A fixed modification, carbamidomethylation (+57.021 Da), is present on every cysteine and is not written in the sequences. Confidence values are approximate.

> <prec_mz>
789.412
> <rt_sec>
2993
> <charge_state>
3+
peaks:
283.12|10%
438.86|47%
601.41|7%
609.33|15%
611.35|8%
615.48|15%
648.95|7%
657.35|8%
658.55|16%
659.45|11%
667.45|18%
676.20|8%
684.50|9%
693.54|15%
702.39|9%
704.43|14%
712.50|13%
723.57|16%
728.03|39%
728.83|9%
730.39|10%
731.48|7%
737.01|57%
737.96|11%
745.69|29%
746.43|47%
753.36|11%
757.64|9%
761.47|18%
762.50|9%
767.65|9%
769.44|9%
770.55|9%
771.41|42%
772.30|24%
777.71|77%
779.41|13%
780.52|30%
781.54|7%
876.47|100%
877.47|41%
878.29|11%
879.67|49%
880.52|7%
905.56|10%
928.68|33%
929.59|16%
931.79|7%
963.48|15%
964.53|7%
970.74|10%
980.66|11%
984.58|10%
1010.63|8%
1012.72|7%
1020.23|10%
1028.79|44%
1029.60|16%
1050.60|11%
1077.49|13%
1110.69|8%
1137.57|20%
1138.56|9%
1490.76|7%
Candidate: YFAQVGLEHLASSSPPAFGFLK
Confidence: 0.99
PTMs: none
Molecular formula: C113H164N26O30
Explained intensity: 50%
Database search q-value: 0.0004
Precursor neutral mass: 2365.214 Da
Residues the ladder does not order: Y1-F2, A3-Q4, G6-E8, H9-A11, P15-A17, F18-G19, F20-L21
Matched peaks:
- y8, 876.47
- b14-H2O^2, 737.01
- y17^2, 879.67
- y8^2, 438.86
- y20^2, 1028.79
- y8 13C, 877.47
- y18^2, 928.68
- b14^2, 745.69
- y11, 1137.57
- b7-H2O or y7-H2O, 761.47
- b5, 609.33
- y9, 963.48
- b11^2, 615.48
- b13-H2O^2, 693.54
- y7 or b7, 779.41
- y10, 1050.60
- b19^2, 980.66
- a2, 283.12
- y14^2, 730.39
- y11 13C, 1138.56
- b13^2, 702.39
- b21^2, 1110.69
- y5, 611.35
- y9 13C, 964.53
- b14, 1490.76

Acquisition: Recorded for this sample: run type: standard; material: synthetic tryptic peptide pool. MS/MS on Orbitrap Fusion ETD, fragmentation by CID. MS2 resolution: low (0.5 m/z tolerance). No biological sample was used; the peptides were synthesised.